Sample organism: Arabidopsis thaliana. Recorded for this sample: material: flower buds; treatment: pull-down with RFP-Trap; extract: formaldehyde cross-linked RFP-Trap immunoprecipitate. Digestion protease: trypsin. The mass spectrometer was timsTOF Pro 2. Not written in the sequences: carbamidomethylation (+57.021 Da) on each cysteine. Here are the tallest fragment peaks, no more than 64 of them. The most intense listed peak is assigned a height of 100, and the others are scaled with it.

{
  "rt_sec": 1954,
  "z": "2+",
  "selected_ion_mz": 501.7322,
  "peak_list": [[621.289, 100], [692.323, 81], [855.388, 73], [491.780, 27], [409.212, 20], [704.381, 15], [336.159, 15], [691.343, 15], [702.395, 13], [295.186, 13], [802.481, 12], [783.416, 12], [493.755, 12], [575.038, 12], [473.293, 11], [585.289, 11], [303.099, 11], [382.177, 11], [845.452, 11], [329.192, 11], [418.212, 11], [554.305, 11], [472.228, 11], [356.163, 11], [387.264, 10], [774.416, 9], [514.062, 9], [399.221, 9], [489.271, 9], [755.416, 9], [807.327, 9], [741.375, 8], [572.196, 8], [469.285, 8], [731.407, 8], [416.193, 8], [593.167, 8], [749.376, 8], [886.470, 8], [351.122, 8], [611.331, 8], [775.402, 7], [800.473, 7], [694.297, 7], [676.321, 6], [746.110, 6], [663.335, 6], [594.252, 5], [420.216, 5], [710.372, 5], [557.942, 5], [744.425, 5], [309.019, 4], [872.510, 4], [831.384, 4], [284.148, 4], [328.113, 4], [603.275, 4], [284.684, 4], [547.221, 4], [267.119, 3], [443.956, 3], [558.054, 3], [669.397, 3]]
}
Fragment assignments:
328.113	int PDN(+0.98)
382.177	b3
409.212	y3
594.252	b5
603.275	y5-H2O
621.289	y5
692.323	y6
855.388	y7
Sequence: FYAPDN(+0.98)FK
Reliability: 90%
Alternative assignments: -
Mods: deamidation on N6
Chemical formula: C49H63N9O14
Calculated monoisotopic mass: 1001.4494 Da
Share of listed intensity explained: 38%
Cleavages seen: 4 of 7
Stretches of unproven order: P4-D5, N6-K8